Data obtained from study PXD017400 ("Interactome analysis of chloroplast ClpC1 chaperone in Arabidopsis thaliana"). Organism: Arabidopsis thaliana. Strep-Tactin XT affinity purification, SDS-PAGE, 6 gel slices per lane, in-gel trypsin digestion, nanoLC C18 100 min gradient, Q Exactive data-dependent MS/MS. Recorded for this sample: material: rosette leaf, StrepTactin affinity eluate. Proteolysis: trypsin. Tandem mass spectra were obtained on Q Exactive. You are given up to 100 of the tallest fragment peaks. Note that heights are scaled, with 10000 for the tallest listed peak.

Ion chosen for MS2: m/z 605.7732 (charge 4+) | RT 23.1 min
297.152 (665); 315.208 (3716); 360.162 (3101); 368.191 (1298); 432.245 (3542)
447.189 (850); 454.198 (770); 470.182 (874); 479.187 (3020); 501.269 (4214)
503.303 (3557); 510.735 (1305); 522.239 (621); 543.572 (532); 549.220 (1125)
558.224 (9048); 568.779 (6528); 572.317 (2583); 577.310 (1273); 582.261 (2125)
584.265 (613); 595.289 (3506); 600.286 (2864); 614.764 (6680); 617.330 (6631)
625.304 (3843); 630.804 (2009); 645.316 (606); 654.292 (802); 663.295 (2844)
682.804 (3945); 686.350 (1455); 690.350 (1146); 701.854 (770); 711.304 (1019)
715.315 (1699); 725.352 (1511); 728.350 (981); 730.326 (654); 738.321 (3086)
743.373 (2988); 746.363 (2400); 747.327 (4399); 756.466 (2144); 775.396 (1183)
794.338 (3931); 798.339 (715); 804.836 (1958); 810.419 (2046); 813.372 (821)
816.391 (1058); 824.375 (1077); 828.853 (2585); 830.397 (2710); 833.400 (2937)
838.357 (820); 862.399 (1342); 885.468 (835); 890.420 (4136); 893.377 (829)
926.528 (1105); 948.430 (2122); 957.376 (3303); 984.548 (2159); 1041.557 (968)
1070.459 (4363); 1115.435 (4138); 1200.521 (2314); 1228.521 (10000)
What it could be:
- SASYEHTSHDLPFDSENAGVEK - highly likely
PTMs: none | Explained intensity: 38% | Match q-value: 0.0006 | Measured neutral mass: 2419.064 Da | Order not fixed by the main ion series: S1-D10, N17-A18, G19-K22
Ions assigned:
- y4, 432.245
- internal-PFDS, 447.189
- b10-H2O 2+, 549.220
- b10 2+, 558.224
- b11 2+, 614.764
- y6, 617.330
- b12-H2O 2+, 654.292
- b12 2+, 663.295
- y7-H2O, 728.350
- y7, 746.363
- b14 2+, 794.338
- b15-H2O 2+, 828.853
- y8, 833.400
- b16-H2O 2+, 893.377
- y9, 948.430
- b10, 1115.435
- a11, 1200.521
- b11, 1228.521